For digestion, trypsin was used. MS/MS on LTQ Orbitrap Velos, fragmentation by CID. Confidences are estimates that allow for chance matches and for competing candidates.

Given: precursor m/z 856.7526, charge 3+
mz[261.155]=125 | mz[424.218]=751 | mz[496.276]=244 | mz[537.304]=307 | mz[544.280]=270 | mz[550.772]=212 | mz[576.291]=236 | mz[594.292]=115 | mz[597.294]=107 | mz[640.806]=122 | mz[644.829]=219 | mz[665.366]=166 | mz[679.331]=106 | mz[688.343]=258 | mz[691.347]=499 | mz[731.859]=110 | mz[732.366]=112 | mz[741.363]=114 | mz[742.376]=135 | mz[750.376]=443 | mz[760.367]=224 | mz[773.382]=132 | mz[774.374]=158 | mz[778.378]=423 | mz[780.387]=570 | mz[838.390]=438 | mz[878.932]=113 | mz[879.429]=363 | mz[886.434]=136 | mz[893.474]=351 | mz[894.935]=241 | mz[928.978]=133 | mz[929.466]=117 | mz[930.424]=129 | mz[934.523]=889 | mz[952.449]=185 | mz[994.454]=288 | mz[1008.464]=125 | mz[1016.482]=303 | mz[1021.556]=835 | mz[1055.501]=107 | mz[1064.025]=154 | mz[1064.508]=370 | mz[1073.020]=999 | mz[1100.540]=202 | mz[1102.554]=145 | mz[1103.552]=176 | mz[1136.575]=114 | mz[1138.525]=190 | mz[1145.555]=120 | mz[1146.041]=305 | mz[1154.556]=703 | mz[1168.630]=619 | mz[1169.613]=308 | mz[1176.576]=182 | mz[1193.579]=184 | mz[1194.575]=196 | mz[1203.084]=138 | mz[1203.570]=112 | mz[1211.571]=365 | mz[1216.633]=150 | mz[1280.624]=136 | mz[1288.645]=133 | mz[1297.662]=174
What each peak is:
261.155,y2+
424.218,y3+
537.304,y4+
597.294,y10++
640.806,y11++
644.829,b11++
665.366,y5+
679.331,b12-H2O++
688.343,b12++
780.387,y6+
838.390,b15++
886.434,b16-NH3++
893.474,y7+
894.935,b16++
952.449,b17++
1016.482,b18++
1064.025,b19-H2O++
1064.508,b19-NH3++
1073.020,b19++
1136.575,y9+
1145.555,b20-H2O++
1146.041,b20-NH3++
1154.556,b20++
1193.579,y10+
1194.575,y10+ iso1
1211.571,b21++
1280.624,y11+
1288.645,b11+
Candidate: SKIENELTEMLSGNELDQIYNK
Reliability: fairly confident, 90%
Modified residues: none
Formula: C109H178N28O41S
Monoisotopic mass: 2567.2425 Da
Error: -2.5 ppm
Cleavages seen: 10 of 21
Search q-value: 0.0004
Residues the ladder does not order: S1-L11, N14-E15